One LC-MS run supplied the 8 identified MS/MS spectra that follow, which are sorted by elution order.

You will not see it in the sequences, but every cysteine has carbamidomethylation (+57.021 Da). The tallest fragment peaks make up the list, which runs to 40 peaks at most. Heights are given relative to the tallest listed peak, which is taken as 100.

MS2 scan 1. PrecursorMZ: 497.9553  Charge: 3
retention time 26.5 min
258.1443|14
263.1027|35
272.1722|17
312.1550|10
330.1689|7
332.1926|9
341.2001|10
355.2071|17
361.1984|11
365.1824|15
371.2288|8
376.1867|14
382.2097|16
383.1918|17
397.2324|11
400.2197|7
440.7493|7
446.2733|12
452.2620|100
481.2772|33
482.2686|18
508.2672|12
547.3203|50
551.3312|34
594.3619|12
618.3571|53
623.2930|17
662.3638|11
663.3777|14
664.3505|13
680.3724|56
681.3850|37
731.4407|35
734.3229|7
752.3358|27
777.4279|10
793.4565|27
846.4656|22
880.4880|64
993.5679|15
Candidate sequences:
- QLSAVISLEVPHAK (99%)
Mods: none
Matched intensity: 52%
Bond coverage: 8 of 13
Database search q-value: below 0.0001
Order not shown by the fragments: Q1-A4, H12-K14
Peak identities:
258.1443|14 (internal SAV)
263.1027|35 (?)
272.1722|17 (?)
312.1550|10 (b3-NH3)
330.1689|7 (internal SLE)
332.1926|9 (?)
341.2001|10 (?)
355.2071|17 (y3)
361.1984|11 (?)
365.1824|15 (?)
371.2288|8 (internal LSAV)
376.1867|14 (?)
382.2097|16 (b4-H2O)
383.1918|17 (b4-NH3)
397.2324|11 (y7^2)
400.2197|7 (b4)
440.7493|7 (y8^2)
446.2733|12 (?)
452.2620|100 (y4)
481.2772|33 (b5-H2O)
482.2686|18 (?)
508.2672|12 (?)
547.3203|50 (?)
551.3312|34 (y5)
594.3619|12 (b6-H2O)
618.3571|53 (?)
623.2930|17 (?)
662.3638|11 (y6-H2O)
663.3777|14 (?)
664.3505|13 (?)
680.3724|56 (y6)
681.3850|37 (?)
731.4407|35 (?)
734.3229|7 (?)
752.3358|27 (?)
777.4279|10 (?)
793.4565|27 (y7)
846.4656|22 (?)
880.4880|64 (y8)
993.5679|15 (y9)
Apparently also in the isolation window: FDLATTLGR, charge 2, m/z 497.27; its peaks: 263.1027 -> b2; 376.1867 -> b3; 446.2733 -> y4; 547.3203 -> y5; 618.3571 -> y6; 731.4407 -> y7; 846.4656 -> y8

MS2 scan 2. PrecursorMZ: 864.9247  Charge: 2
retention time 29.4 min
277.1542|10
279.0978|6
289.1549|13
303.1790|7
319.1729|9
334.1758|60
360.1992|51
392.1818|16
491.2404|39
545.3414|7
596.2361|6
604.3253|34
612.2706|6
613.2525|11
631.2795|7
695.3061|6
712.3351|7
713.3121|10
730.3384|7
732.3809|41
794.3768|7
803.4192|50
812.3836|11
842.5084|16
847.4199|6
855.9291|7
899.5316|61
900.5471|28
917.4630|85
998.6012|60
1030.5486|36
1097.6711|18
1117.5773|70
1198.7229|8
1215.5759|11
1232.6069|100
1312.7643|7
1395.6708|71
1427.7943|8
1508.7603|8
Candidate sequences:
- GYLYDSLNAQLMGQR (99%)
Mods: none
Matched intensity: 70%
Bond coverage: 12 of 14
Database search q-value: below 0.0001
Order not shown by the fragments: G1-Y2, Q14-R15
Peak identities:
277.1542|10 (internal YL)
279.0978|6 (internal YD)
289.1549|13 (?)
303.1790|7 (y2)
319.1729|9 (?)
334.1758|60 (b3)
360.1992|51 (y3)
392.1818|16 (internal LYD)
491.2404|39 (y4)
545.3414|7 (?)
596.2361|6 (?)
604.3253|34 (y5)
612.2706|6 (b5)
613.2525|11 (?)
631.2795|7 (?)
695.3061|6 (?)
712.3351|7 (?)
713.3121|10 (?)
730.3384|7 (?)
732.3809|41 (y6)
794.3768|7 (b7-H2O)
803.4192|50 (y7)
812.3836|11 (b7)
842.5084|16 (?)
847.4199|6 (?)
855.9291|7 (?)
899.5316|61 (?)
900.5471|28 (?)
917.4630|85 (y8)
998.6012|60 (?)
1030.5486|36 (y9)
1097.6711|18 (?)
1117.5773|70 (y10)
1198.7229|8 (?)
1215.5759|11 (y11-NH3)
1232.6069|100 (y11)
1312.7643|7 (?)
1395.6708|71 (y12)
1427.7943|8 (?)
1508.7603|8 (y13)

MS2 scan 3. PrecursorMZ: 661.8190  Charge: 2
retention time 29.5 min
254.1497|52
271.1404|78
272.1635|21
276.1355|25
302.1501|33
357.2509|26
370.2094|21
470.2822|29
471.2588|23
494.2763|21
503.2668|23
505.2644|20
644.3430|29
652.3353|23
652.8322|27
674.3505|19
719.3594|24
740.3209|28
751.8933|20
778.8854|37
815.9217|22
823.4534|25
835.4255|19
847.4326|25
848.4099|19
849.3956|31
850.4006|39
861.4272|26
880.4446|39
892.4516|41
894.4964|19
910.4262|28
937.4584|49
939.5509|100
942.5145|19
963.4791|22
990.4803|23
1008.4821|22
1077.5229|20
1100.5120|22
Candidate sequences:
- AAQVTFENFQAP (90%)
Mods: none
Matched intensity: 14%
Bond coverage: 4 of 11
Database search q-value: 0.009
Order not shown by the fragments: A1-Q3, F6-F9, Q10-P12
Peak identities:
254.1497|52 (?)
271.1404|78 (b3)
272.1635|21 (?)
276.1355|25 (?)
302.1501|33 (?)
357.2509|26 (?)
370.2094|21 (b4)
470.2822|29 (?)
471.2588|23 (b5)
494.2763|21 (?)
503.2668|23 (?)
505.2644|20 (?)
644.3430|29 (?)
652.3353|23 (?)
652.8322|27 (?)
674.3505|19 (?)
719.3594|24 (?)
740.3209|28 (?)
751.8933|20 (?)
778.8854|37 (?)
815.9217|22 (?)
823.4534|25 (?)
835.4255|19 (?)
847.4326|25 (?)
848.4099|19 (?)
849.3956|31 (?)
850.4006|39 (?)
861.4272|26 (?)
880.4446|39 (?)
892.4516|41 (?)
894.4964|19 (?)
910.4262|28 (?)
937.4584|49 (?)
939.5509|100 (?)
942.5145|19 (?)
963.4791|22 (?)
990.4803|23 (b9-H2O)
1008.4821|22 (b9)
1077.5229|20 (?)
1100.5120|22 (?)

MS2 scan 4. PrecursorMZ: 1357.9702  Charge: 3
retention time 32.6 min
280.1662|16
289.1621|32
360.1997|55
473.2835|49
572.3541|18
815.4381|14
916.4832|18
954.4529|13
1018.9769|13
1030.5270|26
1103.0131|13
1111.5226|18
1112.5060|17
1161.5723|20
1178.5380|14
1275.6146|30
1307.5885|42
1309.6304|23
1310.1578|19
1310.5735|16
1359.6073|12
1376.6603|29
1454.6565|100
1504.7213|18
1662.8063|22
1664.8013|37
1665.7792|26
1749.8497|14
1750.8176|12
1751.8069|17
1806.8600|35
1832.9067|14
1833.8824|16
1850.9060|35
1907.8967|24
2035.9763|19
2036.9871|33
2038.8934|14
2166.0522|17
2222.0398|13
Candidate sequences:
- AADEVLAGQHDAEFPLSVWQTGSGTQTNMNTNEVLANR (99%)
Mods: none
Matched intensity: 86%
Bond coverage: 22 of 37
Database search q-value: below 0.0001
Order not shown by the fragments: A1-A12, P15-L16, G24-T25, N32-E33, N37-R38
Peak identities:
280.1662|16 (?)
289.1621|32 (y2)
360.1997|55 (y3)
473.2835|49 (y4)
572.3541|18 (y5)
815.4381|14 (y7)
916.4832|18 (y8)
954.4529|13 (y18^2)
1018.9769|13 (b19^2)
1030.5270|26 (y9)
1103.0131|13 (y20-NH3^2)
1111.5226|18 (y20^2)
1112.5060|17 (?)
1161.5723|20 (y10)
1178.5380|14 (b12)
1275.6146|30 (y11)
1307.5885|42 (b13)
1309.6304|23 (y24^2)
1310.1578|19 (?)
1310.5735|16 (?)
1359.6073|12 (?)
1376.6603|29 (y12)
1454.6565|100 (b14)
1504.7213|18 (y13)
1662.8063|22 (y15)
1664.8013|37 (b16)
1665.7792|26 (?)
1749.8497|14 (y16)
1750.8176|12 (b33^2)
1751.8069|17 (b17)
1806.8600|35 (y17)
1832.9067|14 (b18-H2O)
1833.8824|16 (b18-NH3)
1850.9060|35 (b18)
1907.8967|24 (y18)
2035.9763|19 (y19)
2036.9871|33 (b19)
2038.8934|14 (?)
2166.0522|17 (?)
2222.0398|13 (y20)

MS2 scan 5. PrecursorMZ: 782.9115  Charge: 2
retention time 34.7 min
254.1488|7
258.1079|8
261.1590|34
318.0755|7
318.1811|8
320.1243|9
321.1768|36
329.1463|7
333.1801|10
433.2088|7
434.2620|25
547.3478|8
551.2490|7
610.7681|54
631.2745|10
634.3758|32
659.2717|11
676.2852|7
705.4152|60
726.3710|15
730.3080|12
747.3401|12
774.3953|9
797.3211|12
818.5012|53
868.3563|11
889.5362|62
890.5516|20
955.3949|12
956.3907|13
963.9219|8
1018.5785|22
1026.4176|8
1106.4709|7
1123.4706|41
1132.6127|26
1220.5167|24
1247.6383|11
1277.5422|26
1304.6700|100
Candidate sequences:
- LFGDNEALASILSSK (99%)
Mods: none
Matched intensity: 66%
Bond coverage: 12 of 14
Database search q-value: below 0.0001
Order not shown by the fragments: S13-K15
Peak identities:
254.1488|7 (?)
258.1079|8 (?)
261.1590|34 (b2)
318.0755|7 (?)
318.1811|8 (b3)
320.1243|9 (internal FGD)
321.1768|36 (y3)
329.1463|7 (?)
333.1801|10 (?)
433.2088|7 (b4)
434.2620|25 (y4)
547.3478|8 (y5)
551.2490|7 (?)
610.7681|54 (?)
631.2745|10 (?)
634.3758|32 (y6)
659.2717|11 (b6-NH3)
676.2852|7 (b6)
705.4152|60 (y7)
726.3710|15 (y14^2)
730.3080|12 (b7-NH3)
747.3401|12 (b7)
774.3953|9 (precursor-NH3^2)
797.3211|12 (?)
818.5012|53 (y8)
868.3563|11 (?)
889.5362|62 (y9)
890.5516|20 (?)
955.3949|12 (?)
956.3907|13 (?)
963.9219|8 (?)
1018.5785|22 (y10)
1026.4176|8 (?)
1106.4709|7 (?)
1123.4706|41 (?)
1132.6127|26 (y11)
1220.5167|24 (?)
1247.6383|11 (y12)
1277.5422|26 (?)
1304.6700|100 (y13)

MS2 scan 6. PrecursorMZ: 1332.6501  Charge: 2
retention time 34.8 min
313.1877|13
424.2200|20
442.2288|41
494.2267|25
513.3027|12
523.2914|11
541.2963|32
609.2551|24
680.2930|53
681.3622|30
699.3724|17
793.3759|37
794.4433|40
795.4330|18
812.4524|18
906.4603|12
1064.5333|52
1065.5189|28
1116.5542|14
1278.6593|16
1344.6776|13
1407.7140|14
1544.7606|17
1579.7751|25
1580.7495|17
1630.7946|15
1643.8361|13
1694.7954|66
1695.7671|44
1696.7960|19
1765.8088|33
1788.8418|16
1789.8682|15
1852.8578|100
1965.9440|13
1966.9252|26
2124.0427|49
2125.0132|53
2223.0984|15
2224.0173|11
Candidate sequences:
- EIAQVGTISANGDETIGTIIADAM[Oxidation]EK as its M+1 isotope (90%)
Mods: oxidation on M24
Matched intensity: 48%
Bond coverage: 13 of 25
Order not shown by the fragments: E1-Q4, G6-T7, S9-N11, G12-D13, T15-I16, G17-T18, A23-K26
Peak identities:
313.1877|13 (internal IAQ)
424.2200|20 (b4-H2O)
442.2288|41 (b4)
494.2267|25 (y4)
513.3027|12 (a5)
523.2914|11 (b5-H2O)
541.2963|32 (b5)
609.2551|24 (y5)
680.2930|53 (y6)
681.3622|30 (b7-H2O)
699.3724|17 (b7)
793.3759|37 (y7)
794.4433|40 (b8-H2O)
795.4330|18 (b8-NH3)
812.4524|18 (b8)
906.4603|12 (y8)
1064.5333|52 (y10)
1065.5189|28 (?)
1116.5542|14 (?)
1278.6593|16 (y12)
1344.6776|13 (?)
1407.7140|14 (y13)
1544.7606|17 (?)
1579.7751|25 (y15)
1580.7495|17 (?)
1630.7946|15 (?)
1643.8361|13 (?)
1694.7954|66 (?)
1695.7671|44 (?)
1696.7960|19 (?)
1765.8088|33 (?)
1788.8418|16 (?)
1789.8682|15 (?)
1852.8578|100 (?)
1965.9440|13 (?)
1966.9252|26 (?)
2124.0427|49 (?)
2125.0132|53 (?)
2223.0984|15 (b23-H2O)
2224.0173|11 (?)

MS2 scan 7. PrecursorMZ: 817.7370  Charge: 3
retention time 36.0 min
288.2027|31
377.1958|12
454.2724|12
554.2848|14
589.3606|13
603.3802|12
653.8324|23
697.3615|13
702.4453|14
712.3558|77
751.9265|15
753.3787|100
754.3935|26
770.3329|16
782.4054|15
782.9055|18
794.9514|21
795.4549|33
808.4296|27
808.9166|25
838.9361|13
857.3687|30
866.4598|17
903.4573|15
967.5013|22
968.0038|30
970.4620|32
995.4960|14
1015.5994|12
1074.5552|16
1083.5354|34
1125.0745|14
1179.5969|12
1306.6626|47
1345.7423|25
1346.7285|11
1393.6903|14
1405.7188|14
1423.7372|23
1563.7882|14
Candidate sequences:
- AMTDVGAELGLSPEDVLPWGTHR (90%)
Mods: none
Matched intensity: 41%
Bond coverage: 10 of 22
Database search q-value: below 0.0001
Order not shown by the fragments: A1-M2, D4-V5, G6-A7, G10-L11, P13-V16, P18-R23
Peak identities:
288.2027|31 (?)
377.1958|12 (y6^2)
454.2724|12 (?)
554.2848|14 (internal PEDVL)
589.3606|13 (?)
603.3802|12 (?)
653.8324|23 (y11^2)
697.3615|13 (?)
702.4453|14 (?)
712.3558|77 (?)
751.9265|15 (?)
753.3787|100 (y6)
754.3935|26 (?)
770.3329|16 (?)
782.4054|15 (y14^2)
782.9055|18 (y14^2 isotope)
794.9514|21 (?)
795.4549|33 (?)
808.4296|27 (?)
808.9166|25 (?)
838.9361|13 (y15^2)
857.3687|30 (?)
866.4598|17 (y7)
903.4573|15 (y16^2)
967.5013|22 (y18^2)
968.0038|30 (y18^2 isotope)
970.4620|32 (?)
995.4960|14 (?)
1015.5994|12 (?)
1074.5552|16 (y20^2)
1083.5354|34 (?)
1125.0745|14 (y21^2)
1179.5969|12 (?)
1306.6626|47 (y11)
1345.7423|25 (?)
1346.7285|11 (?)
1393.6903|14 (y12)
1405.7188|14 (?)
1423.7372|23 (?)
1563.7882|14 (y14)

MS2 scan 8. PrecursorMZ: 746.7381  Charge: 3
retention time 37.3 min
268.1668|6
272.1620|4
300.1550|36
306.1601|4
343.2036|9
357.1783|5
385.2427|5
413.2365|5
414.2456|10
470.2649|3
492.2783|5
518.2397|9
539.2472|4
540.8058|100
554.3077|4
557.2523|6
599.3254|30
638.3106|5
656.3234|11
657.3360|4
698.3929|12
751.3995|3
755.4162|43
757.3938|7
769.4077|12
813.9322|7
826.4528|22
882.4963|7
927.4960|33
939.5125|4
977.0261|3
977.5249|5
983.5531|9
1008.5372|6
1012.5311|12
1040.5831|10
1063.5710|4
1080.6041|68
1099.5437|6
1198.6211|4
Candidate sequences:
- LTAVNLLAEVTGRVPDDMPVK (90%)
Mods: none
Matched intensity: 15%
Bond coverage: 6 of 20
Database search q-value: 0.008
Order not shown by the fragments: L1-T2, N5-L6, A8-E9, V10-K21
Peak identities:
268.1668|6 (b3-H2O)
272.1620|4 (?)
300.1550|36 (?)
306.1601|4 (?)
343.2036|9 (?)
357.1783|5 (?)
385.2427|5 (b4)
413.2365|5 (?)
414.2456|10 (?)
470.2649|3 (?)
492.2783|5 (?)
518.2397|9 (?)
539.2472|4 (?)
540.8058|100 (?)
554.3077|4 (?)
557.2523|6 (?)
599.3254|30 (?)
638.3106|5 (?)
656.3234|11 (?)
657.3360|4 (y12^2)
698.3929|12 (?)
751.3995|3 (?)
755.4162|43 (?)
757.3938|7 (y14^2)
769.4077|12 (?)
813.9322|7 (y15^2)
826.4528|22 (?)
882.4963|7 (?)
927.4960|33 (y17^2)
939.5125|4 (?)
977.0261|3 (y18^2)
977.5249|5 (y18^2 isotope)
983.5531|9 (?)
1008.5372|6 (?)
1012.5311|12 (y19^2)
1040.5831|10 (?)
1063.5710|4 (?)
1080.6041|68 (?)
1099.5437|6 (?)
1198.6211|4 (?)
Apparently also in the isolation window: ADLLPPDEVAALLR, charge 2, m/z 746.92; its peaks: 300.1550 -> b3; 413.2365 -> b4; 983.5531 -> y9; 1080.6041 -> y10

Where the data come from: The sample material stems from Myxococcus xanthus DK 1622. Conditions of this sample: strain: DK1622 background; material: cells. Proteins were subjected to digestion with trypsin. Instrument: Orbitrap Exploris 480, HCD.